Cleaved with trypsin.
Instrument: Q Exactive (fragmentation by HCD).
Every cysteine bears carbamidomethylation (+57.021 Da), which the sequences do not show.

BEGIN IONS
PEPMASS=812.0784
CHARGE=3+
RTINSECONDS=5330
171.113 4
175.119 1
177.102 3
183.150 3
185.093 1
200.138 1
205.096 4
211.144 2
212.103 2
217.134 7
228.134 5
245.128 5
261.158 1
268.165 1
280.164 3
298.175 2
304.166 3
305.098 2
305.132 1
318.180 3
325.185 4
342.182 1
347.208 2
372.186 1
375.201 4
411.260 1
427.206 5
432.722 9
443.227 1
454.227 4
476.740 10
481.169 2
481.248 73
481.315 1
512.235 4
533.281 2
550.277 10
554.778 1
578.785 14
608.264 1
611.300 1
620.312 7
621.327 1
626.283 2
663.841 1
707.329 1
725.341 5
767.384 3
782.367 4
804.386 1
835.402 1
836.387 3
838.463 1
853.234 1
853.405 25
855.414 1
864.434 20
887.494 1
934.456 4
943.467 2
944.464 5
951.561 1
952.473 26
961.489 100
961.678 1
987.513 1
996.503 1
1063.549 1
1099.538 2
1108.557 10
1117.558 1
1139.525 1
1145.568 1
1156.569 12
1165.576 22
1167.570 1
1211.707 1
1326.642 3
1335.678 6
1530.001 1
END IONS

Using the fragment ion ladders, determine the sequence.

Neutral precursor mass: 2433.213 Da, from m/z 812.0784 at charge 3+.

y ladder (C-terminus first), start = water + proton (19.018):
y1 175.119: +156.101 = R
y(n) 533.281: +358.162 = unidentified residues
y(n) 620.312: +87.031 = S
y(n) 767.384: +147.072 = F
y(n) 864.434: +97.050 = P
y(n) 961.489: +97.055 = P
y(n) 1108.557: +147.068 = F
y(n) 1165.576: +57.019 = G
y(n) 1335.678: +170.102 = possibly A + V, or G + L/I (order not shown)
From the final y ion to the whole peptide (MH+): 1098.54 = unidentified residues

b series, N-terminal residue first, counted from a proton (1.007):
b2 212.103: +211.096 = possibly N + P (order not shown)
b3 325.185: +113.082 = L/I
b4 454.227: +129.042 = E
b6 626.283: +172.056 = possibly D + G (order not shown)
b7 725.341: +99.058 = V
b8 782.367: +57.026 = G
b9 853.405: +71.038 = A
b10 952.473: +99.068 = V
b11 1099.538: +147.065 = F
b12 1156.569: +57.031 = G

From b 1156.569, y 1165.576 and the neutral mass: 113.08 = L/I

The steps fix (211.096 Da)LE(172.056 Da)VGAVFGLGFPPFS(358.162 Da)R, where a mass stands for residues that they leave open. Read L as L or I.

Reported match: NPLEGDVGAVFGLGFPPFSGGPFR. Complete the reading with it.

211.096 Da is NP, whose residues add up to 211.096.
172.056 Da is GD, whose residues add up to 172.048.
358.162 Da is GGPF, whose residues add up to 358.164.
Calculated mass 2433.212 Da; observed 2433.213 Da.

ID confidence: 95%
Other possibilities: PNLEGDVGAVFGLGFPPFSGGPFR (confidence 5%)
Fragment ions under the best match:
- 171.113: int AV
- 175.119: y1
- 177.102: int FG-28
- 183.150: int PL-28
- 205.096: int FG
- 211.144: int PL
- 212.103: b2
- 217.134: int FP-28
- 228.134: int VGA
- 245.128: int FP
- 304.166: int VFG
- 318.180: int AVF
- 325.185: b3
- 342.182: int FPP
- 375.201: int GAVF
- 432.722: y8^2
- 454.227: b4
- 481.248: y9^2
- 512.235: int PLEGD
- 533.281: y5
- 554.778: y10^2
- 608.264: b6-18
- 611.300: int PLEGDV
- 620.312: y6
- 626.283: b6
- 707.329: b7-18
- 725.341: b7
- 767.384: y7
- 782.367: b8
- 835.402: b9-18
- 836.387: b9-17
- 853.405: b9
- 864.434: y8
- 934.456: b10-18
- 943.467: y9-18
- 944.464: y9-17
- 952.473: b10
- 961.489: y9
- 1099.538: b11
- 1108.557: y10
- 1139.525: b12-17
- 1156.569: b12
- 1165.576: y11
- 1335.678: y13